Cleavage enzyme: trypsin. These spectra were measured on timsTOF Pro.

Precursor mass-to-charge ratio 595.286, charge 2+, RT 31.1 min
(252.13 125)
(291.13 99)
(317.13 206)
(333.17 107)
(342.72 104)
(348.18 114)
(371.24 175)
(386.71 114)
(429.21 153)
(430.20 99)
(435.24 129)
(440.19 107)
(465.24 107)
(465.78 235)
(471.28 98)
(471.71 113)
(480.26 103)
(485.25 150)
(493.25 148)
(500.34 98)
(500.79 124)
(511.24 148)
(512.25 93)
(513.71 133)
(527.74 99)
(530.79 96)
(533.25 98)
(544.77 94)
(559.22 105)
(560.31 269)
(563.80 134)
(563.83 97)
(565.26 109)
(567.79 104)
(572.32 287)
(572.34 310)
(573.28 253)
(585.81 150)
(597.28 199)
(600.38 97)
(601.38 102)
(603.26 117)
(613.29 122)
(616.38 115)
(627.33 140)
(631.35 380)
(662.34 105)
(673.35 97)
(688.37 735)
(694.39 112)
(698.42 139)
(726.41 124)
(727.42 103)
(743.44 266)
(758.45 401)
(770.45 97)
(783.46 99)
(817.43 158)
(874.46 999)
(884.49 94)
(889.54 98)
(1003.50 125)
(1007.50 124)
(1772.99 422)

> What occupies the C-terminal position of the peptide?
Residue: arginine (R).

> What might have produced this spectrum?
DAEWGAEQKR
Conf.: very high

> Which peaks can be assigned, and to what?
{"429.21": "y7-NH3++", "493.25": "y8-H2O++", "559.22": "b5+", "560.31": "y4+", "631.35": "y5+", "688.37": "y6+", "874.46": "y7+", "1003.50": "y8+"}